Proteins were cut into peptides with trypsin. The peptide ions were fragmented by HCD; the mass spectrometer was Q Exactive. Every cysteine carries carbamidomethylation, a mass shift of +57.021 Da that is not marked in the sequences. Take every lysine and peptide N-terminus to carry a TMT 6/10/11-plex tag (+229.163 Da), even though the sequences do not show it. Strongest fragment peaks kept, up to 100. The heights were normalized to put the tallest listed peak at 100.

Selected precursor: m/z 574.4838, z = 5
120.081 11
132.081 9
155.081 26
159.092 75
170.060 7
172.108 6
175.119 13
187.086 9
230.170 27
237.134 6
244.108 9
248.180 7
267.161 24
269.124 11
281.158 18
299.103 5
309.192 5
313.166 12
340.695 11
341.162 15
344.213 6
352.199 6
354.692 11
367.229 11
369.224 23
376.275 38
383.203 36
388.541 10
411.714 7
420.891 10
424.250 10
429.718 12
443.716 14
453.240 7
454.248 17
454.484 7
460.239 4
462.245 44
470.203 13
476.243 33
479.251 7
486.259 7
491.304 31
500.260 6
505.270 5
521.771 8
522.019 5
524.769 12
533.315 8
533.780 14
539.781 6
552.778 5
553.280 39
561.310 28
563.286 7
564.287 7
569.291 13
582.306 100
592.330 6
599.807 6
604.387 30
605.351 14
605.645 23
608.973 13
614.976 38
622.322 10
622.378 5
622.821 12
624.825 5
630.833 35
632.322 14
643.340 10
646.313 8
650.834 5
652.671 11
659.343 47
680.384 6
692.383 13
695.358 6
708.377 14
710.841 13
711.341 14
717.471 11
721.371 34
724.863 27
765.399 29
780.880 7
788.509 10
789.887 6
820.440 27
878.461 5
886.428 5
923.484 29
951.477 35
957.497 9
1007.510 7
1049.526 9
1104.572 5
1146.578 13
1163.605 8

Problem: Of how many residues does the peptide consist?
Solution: Peptide length = 23 residues.

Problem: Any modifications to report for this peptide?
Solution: No modifications to list.

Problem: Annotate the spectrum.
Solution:
y1 +R	175.12
y3 +PP	369.22
y5 +PR	622.38
y8^2 +NWS	505.27
y9^2 +G	533.78
y10 +P	1163.61
y10^2	582.31
y10^3	388.54
y11^2 +P	630.83
y11^3	420.89
y12^2 +G	659.34
y13^2 +M	724.86
b1 +H	367.23
b2 +G	424.25
b3 +H	561.31
b3^2	281.16
b4 +F	708.38
b4^2	354.69
b5 +G	765.40
b5^2	383.20
b6 +W	951.48
b6^2	476.24
b7^2 +P	524.77
b8^2 +G	553.28
b9^2 +W	646.31
b10^2 +E	710.84
y3-NH3	352.20
y5-NH3	605.35
y6-NH3	692.38
y7-NH3	878.46
y9-NH3	1049.53
y10-NH3	1146.58
y11-NH3^2	622.32
y12-NH3^2	650.83
a3	533.32
a4	680.38
a6	923.48
int(PG)	155.08
int(GW)	244.11
int(PGN)	269.12
int(GWP)	341.16
int(PGWE)	470.20
Imm-F	120.08
Imm-W	159.09
whole tag	230.17
y11-NH3^2 isotope	622.82
b10^2 isotope	711.34

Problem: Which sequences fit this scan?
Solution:
1) HGHFGWPGWEMGPPGNWSPRPPR 99%

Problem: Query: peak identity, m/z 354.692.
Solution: m/z 354.692 represents b4^2, namely the first 4 residues (HGHF), charge 2+.

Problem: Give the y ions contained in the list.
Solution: y1, y3, y5, y8, y9, y10, y11, y12 and y13.

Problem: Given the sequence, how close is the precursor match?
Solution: m/z calculated: 574.4836. Resulting error: +0.3 ppm.

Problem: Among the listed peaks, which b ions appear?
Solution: b1, b2, b3, b4, b5, b6, b7, b8, b9 and b10.